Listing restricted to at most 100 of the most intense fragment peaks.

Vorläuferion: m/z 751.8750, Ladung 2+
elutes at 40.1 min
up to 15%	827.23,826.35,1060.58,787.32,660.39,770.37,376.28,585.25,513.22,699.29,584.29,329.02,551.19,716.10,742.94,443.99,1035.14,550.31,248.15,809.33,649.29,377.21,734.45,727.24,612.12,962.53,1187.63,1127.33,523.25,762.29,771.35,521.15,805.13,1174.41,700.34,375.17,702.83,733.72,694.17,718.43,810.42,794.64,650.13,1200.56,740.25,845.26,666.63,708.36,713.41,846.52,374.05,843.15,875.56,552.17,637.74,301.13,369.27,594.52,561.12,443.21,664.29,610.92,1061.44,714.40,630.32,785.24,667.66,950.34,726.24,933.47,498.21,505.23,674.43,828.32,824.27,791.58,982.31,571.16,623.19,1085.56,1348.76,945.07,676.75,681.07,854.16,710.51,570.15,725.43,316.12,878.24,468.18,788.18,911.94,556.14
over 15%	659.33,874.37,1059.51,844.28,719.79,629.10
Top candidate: NDVNWSQPGEK(+229.16) - near certain, 99%
Modifications: a TMT 6/10/11-plex tag on K11; Calculated monoisotopic mass: 1501.7364 Da; Mass error: -0.6 ppm; Protein's organism: Homo sapiens; Observed mass: 1501.735 Da; Residues the ladder does not order: N1-V3, P8-G9
Fragment annotation:
mz,ion
659.33,y4
874.37,y6
844.28,b7
629.10,b5
827.23,b7-NH3
826.35,b7-H2O
787.32,y5
660.39,y4 isotope
770.37,y5-NH3
376.28,y1
329.02,b3
716.10,b6
612.12,b5-NH3
1127.33,b10
771.35,y5-NH3 isotope
1174.41,y8
845.26,b7 isotope
875.56,y6 isotope
301.13,a3
443.21,b4
505.23,y2
828.32,b7-NH3 isotope
788.18,y5 isotope

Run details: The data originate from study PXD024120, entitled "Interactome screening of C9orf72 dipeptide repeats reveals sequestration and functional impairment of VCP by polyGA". The specimen is from Homo sapiens. The sample: strain: HEK293T; material: cells; extract: streptavidin pull-down of biotinylated proteins; mixed conditions: BioID2 alone, BioID2-polyGP, -polyGA, -polyPA, -polyGR, -polyPR, pools. Digestion was done with trypsin. Acquired on Orbitrap Fusion Lumos with CID. Fragment tolerance: 0.5 m/z.